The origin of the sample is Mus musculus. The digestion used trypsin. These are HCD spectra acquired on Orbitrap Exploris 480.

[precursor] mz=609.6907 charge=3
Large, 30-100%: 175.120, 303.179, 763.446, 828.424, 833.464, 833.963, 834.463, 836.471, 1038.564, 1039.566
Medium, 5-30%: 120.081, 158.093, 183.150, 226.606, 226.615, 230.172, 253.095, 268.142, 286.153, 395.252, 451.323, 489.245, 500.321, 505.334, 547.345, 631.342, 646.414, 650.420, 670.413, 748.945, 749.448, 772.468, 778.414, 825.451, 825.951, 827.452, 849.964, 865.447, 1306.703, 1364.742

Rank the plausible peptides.
(+304.21)-SIQRPLPLEGEQR [0.99]

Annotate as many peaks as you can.
* 1039.57 = y9 isotope
* 303.18 = y2
* 175.12 = y1
* 1038.56 = y9
* 828.42 = y7
* 489.25 = y4
* 505.33 = b2
* 772.47 = b4-NH3
* 286.15 = y2-NH3
* 158.09 = y1-NH3
* 395.25 = b4^2+
* 500.32 = b6^2+

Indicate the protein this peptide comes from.
NEDD4-binding protein 2-like 2 (N4bp2l2, Q8JZS6), residues 546 to 558.

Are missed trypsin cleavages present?
It has none.